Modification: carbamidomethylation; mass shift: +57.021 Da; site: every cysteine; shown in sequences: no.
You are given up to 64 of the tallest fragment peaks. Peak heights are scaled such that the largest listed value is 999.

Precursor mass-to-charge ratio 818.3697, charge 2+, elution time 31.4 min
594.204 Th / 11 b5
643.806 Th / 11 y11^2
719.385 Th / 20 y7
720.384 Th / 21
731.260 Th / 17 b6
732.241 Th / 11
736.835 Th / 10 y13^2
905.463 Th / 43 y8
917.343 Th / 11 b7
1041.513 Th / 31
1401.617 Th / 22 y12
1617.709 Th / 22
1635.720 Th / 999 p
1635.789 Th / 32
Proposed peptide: YADEDHWGAMTALR, 0.90
Modifications: none
Molecular formula: C71H102N20O23S
Precursor error: +6.2 ppm
Share of listed intensity explained: 91%
Cleavages seen: 6 of 13
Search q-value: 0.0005
Protein: TonB-dependent receptor (CCNA_01859, A0A0H3C8C8)
Position in protein: 325-338
Organism: Caulobacter vibrioides
Order not shown by the fragments: E4-D5, G8-R14

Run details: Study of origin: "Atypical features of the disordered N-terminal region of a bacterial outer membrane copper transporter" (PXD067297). Species sampled: Caulobacter vibrioides NA1000. Peptides were generated by digestion with trypsin. MS instrument: timsTOF Pro.